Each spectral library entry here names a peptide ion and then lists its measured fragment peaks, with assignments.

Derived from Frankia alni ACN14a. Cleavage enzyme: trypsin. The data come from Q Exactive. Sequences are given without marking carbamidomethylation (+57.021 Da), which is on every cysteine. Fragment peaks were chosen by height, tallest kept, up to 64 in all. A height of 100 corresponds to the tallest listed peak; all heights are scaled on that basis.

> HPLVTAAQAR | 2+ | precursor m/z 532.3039
[84.081,5]  [86.097,6] [L/I immonium]  [110.072,68] [H immonium]  [112.087,4] [R-NH3 immonium]  [129.102,7]  [136.076,5]  [138.065,2]  [141.102,2]  [143.118,1]  [147.113,2]
[155.081,2] [TA-H2O internal]  [158.093,6] [y1-NH3+]  [167.056,2]  [173.092,2] [TA internal]  [175.119,24] [y1+]  [183.149,22] [PL-CO internal]  [211.144,21] [PL internal]  [221.084,2]  [225.044,8]  [229.130,2] [y2-NH3+]
[235.094,2]  [235.119,42] [b2+]  [239.094,10]  [259.075,4]  [272.172,2]  [290.145,2]  [299.060,5]  [303.175,4]  [310.211,4] [PLV internal]  [330.192,28] [b3-H2O+]
[346.695,7]  [348.202,2] [b3+]  [359.203,5]  [360.205,9]  [420.223,1]  [445.253,3] [y4+]  [447.275,2] [b4+]  [463.771,8] [y9++]  [491.241,2]  [497.257,5]
[501.780,2]  [514.292,2]  [516.289,7] [y5+]  [523.300,100] [parent-H2O++]  [523.723,2]  [577.723,1]  [604.270,3]  [617.335,28] [y6+]  [643.316,2]  [672.376,2] [b7-H2O+]
[675.310,2]  [716.404,41] [y7+]  [771.381,1]  [788.383,1]  [829.332,1]  [829.490,32] [y8+]  [896.452,5]  [926.544,34] [y9+]
Chance of being right: 0.99

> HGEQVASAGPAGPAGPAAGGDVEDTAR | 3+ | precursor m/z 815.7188
[169.097,13] [PA internal]  [175.119,17] [y1+]  [226.119,29] [AGP internal]  [240.134,6] [PAA internal]  [269.161,6]  [283.141,7] [GPAG internal]  [297.157,7] [AGPA internal]  [347.204,19] [y3+]  [355.070,7]  [394.208,5] [PAGPA internal]
[419.196,7] [b9++]  [440.221,6]  [451.233,8] [PAGPAG internal]  [457.252,100]  [462.229,7] [y4+]  [467.721,7] [b10++]  [503.242,6] [b11++]  [522.263,5]  [523.262,5] [a5+]  [531.316,6]
[531.745,9]  [551.258,17] [b5+]  [579.774,30] [y12++]  [591.273,9] [y5+]  [606.793,6] [b14-H2O++]  [608.281,9] [y13++]  [615.793,7] [b14++]  [622.295,23] [b6+]  [626.309,10]  [638.880,5]
[644.305,9] [b15++]  [690.342,22] [y6+]  [691.331,12]  [692.329,19] [y15++]  [700.338,11]  [709.321,8] [b7+]  [720.840,8] [y16++]  [738.914,12]  [762.350,12] [b8-H2O+]  [780.364,15] [b8+]
[786.951,6]  [805.372,9] [y7+]  [807.966,14]  [808.455,14]  [819.378,6] [b9-H2O+]  [833.395,5] [y19++]  [837.385,34] [b9+]  [862.390,17] [y8+]  [919.412,80] [y9+]  [990.448,41] [y10+]
[1005.472,23] [b11+]  [1034.496,5] [a12+]  [1044.490,5] [b12-H2O+]  [1061.492,16] [y11+]  [1062.497,53] [b12+]  [1158.540,73] [y12+]  [1215.557,33] [y13+]  [1230.593,14] [b14+]  [1231.580,10]  [1286.611,8]
[1287.608,28] [b15+]  [1383.651,17] [y15+]  [1440.670,7] [y16+]  [1458.823,7]
Chance of being right: 0.99

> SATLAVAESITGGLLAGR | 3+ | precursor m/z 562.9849
[120.081,7]  [131.082,26] [a2+]  [136.076,20]  [143.118,10] [AV-CO internal]  [157.133,8] [LA-CO internal]  [158.092,7] [y1-NH3+]  [159.077,25] [b2+]  [171.113,10] [AV internal]  [173.092,7] [AT internal]  [173.129,11] [SI-CO internal]
[175.119,23] [y1+]  [185.128,11] [LA internal]  [187.144,13] [TL-CO internal]  [197.128,4] [TL-H2O internal]  [201.087,12] [AE internal]  [201.123,5] [SI internal]  [215.138,13] [TL internal]  [216.098,10] [TGG internal]  [221.128,5]  [228.134,5] [GGL internal]
[232.140,16] [y2+]  [242.113,16] [b3-H2O+]  [260.124,16] [b3+]  [263.147,5]  [268.165,4]  [270.108,7] [AES-H2O internal]  [284.196,4] [LAV internal]  [286.148,5] [y3-NH3+]  [286.180,6]  [288.118,5] [AES internal]
[301.186,5]  [303.177,32] [y3+]  [327.202,5]  [329.184,6] [ITGG internal]  [355.197,15] [b4-H2O+]  [404.224,4]  [408.224,4]  [416.261,37] [y4+]  [426.234,17] [b5-H2O+]  [444.244,12] [b5+]
[474.303,7]  [517.309,7]  [525.304,12] [b6-H2O+]  [529.347,10] [y5+]  [531.327,8]  [543.313,9] [b6+]  [586.367,31] [y6+]  [589.333,7]  [596.338,7] [b7-H2O+]  [630.390,4]
[643.389,89] [y7+]  [654.350,5]  [672.354,5]  [718.374,7]  [725.385,5] [b8-H2O+]  [732.367,6]  [744.436,100] [y8+]  [794.398,4]  [812.405,10]  [857.518,8] [y9+]
[941.435,5]  [942.431,7]  [944.553,15] [y10+]  [1144.628,8] [y12+]
Chance of being right: 0.99